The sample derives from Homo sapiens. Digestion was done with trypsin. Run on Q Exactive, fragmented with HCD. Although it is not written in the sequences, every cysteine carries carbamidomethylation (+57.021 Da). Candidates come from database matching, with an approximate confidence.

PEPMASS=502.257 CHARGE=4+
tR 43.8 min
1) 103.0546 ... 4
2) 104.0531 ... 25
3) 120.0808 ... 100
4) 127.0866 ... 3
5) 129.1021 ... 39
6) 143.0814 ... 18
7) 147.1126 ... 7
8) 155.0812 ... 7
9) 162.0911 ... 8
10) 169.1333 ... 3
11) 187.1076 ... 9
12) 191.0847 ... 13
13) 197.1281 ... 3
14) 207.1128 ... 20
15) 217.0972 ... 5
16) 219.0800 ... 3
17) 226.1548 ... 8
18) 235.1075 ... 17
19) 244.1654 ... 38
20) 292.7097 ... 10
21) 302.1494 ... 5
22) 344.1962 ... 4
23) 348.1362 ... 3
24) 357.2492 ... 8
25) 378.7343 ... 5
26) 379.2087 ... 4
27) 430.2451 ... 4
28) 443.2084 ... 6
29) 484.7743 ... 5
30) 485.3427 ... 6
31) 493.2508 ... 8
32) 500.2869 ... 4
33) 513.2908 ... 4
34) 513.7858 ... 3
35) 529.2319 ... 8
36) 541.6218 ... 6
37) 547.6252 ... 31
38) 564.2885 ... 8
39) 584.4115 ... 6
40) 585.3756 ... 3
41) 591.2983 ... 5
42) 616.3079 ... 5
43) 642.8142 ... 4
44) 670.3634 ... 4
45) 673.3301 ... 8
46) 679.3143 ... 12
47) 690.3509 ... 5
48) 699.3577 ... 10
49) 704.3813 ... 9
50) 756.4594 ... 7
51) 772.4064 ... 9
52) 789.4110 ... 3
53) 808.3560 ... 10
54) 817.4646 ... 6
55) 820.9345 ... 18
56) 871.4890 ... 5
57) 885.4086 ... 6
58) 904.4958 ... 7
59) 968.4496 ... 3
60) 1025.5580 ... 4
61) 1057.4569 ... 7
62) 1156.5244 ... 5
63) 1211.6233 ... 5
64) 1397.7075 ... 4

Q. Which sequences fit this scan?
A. FSMPGFKGEGPDGDVKLPK
Confidence in the match: 99%

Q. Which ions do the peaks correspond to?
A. 104.05 [imm. M], 120.08 [imm. F], 127.09 [int PG-CO], 129.10 [y1-H2O], 147.11 [y1], 155.08 [int PG], 191.08 [int SM-CO], 207.11 [a2], 217.10 [b2-H2O], 219.08 [int SM], 226.15 [y2-H2O], 235.11 [b2], 244.17 [y2], 292.71 [y5++], 302.15 [int PGF], 348.14 [b3-H2O], 357.25 [y3], 378.73 [y7++], 430.25 [int PGFK], 484.77 [y9++], 485.34 [y4], 547.63 [y16+++], 584.41 [y5], 616.31 [int PGFKGE], 670.36 [y13++], 756.46 [y7], 772.41 [y15++], 820.93 [y16++], 871.49 [y8], 1025.56 [y10], 1211.62 [y12]

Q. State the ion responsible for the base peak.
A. The ion observed at m/z 120.0808 is imm. F. It represents the immonium ion of phenylalanine.

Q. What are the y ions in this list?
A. y1, y2, y3, y4, y5, y7, y8, y9, y10, y12, y13, y15 and y16.